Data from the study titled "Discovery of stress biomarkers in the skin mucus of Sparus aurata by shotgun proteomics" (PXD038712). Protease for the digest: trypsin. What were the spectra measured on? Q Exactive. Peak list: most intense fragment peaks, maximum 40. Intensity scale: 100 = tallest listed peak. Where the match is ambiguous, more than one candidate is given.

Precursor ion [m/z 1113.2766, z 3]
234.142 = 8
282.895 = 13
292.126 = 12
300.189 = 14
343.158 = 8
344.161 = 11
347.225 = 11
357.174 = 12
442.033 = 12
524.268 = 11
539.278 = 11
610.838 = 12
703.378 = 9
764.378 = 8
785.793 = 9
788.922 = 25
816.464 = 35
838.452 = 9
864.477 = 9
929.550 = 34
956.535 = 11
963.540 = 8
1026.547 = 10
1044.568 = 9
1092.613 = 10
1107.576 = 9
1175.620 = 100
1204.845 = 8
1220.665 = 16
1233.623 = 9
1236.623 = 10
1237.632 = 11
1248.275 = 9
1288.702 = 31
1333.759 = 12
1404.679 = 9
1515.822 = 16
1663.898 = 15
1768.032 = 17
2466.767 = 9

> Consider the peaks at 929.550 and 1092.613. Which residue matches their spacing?
The spacing comes out at 163.063. That corresponds to tyrosine (Y), residue mass 163.063.

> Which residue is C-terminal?
Lysine [K].

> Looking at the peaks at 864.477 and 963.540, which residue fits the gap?
With a residue mass of 99.068, valine (V) matches the gap of 99.063.

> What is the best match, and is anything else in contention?
#1 LPINHQIIYQLQDVFNLLPDVNLLEFTK - very high, 99%

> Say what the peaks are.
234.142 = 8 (n/a)
282.895 = 13 (n/a)
292.126 = 12 (int YQ)
300.189 = 14 (n/a)
343.158 = 8 (int QDV)
344.161 = 11 (n/a)
347.225 = 11 (n/a)
357.174 = 12 (int LQD)
442.033 = 12 (n/a)
524.268 = 11 (y4)
539.278 = 11 (int PDVNL)
610.838 = 12 (b10++)
703.378 = 9 (b6)
764.378 = 8 (n/a)
785.793 = 9 (n/a)
788.922 = 25 (b13++)
816.464 = 35 (b7)
838.452 = 9 (b14++)
864.477 = 9 (y7)
929.550 = 34 (b8)
956.535 = 11 (n/a)
963.540 = 8 (y8)
1026.547 = 10 (n/a)
1044.568 = 9 (n/a)
1092.613 = 10 (b9)
1107.576 = 9 (precursor-NH3+++)
1175.620 = 100 (y10)
1204.845 = 8 (n/a)
1220.665 = 16 (b10)
1233.623 = 9 (n/a)
1236.623 = 10 (n/a)
1237.632 = 11 (n/a)
1248.275 = 9 (n/a)
1288.702 = 31 (y11)
1333.759 = 12 (b11)
1404.679 = 9 (n/a)
1515.822 = 16 (y13)
1663.898 = 15 (n/a)
1768.032 = 17 (n/a)
2466.767 = 9 (n/a)